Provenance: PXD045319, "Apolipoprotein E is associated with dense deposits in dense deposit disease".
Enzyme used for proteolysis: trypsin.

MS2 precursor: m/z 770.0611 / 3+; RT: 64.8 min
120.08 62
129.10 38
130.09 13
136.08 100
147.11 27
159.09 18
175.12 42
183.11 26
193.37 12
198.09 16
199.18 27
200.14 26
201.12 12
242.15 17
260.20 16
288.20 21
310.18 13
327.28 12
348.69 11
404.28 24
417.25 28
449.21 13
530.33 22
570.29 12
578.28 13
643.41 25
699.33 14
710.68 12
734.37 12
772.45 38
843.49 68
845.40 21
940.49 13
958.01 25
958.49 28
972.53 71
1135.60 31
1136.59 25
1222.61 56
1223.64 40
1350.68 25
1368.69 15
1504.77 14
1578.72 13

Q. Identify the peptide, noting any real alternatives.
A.
  QVVSSSEQLQSYQ[Deamidated]AEIIELR: firm, 99%

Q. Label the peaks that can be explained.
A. 136.08 = imm(Y), 175.12 = y1+, 200.14 = a2+, 242.15 = int. QL, 288.20 = y2+, 310.18 = b3-NH3+, 417.25 = y3+, 530.33 = y4+, 570.29 = b6-H2O+, 643.41 = y5+, 699.33 = b7-H2O+, 772.45 = y6+, 843.49 = y7+, 845.40 = b8+, 958.49 = b9+, 972.53 = y8+, 1135.60 = y9+, 1222.61 = y10+, 1350.68 = y11+

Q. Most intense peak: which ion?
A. What appears at m/z 136.08 is imm(Y), namely the immonium ion of tyrosine.

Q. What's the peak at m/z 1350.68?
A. m/z 1350.68, ion y11+, the last 11 residues (QSYQAEIIELR), charge 1+.

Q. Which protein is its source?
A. Keratin, type I cuticular Ha1 (KRT31, Q15323), residues 257 to 276; the same sequence is also encoded elsewhere (other genes: 2).

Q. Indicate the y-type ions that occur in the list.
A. y1, y2, y3, y4, y5, y6, y7, y8, y9, y10 and y11.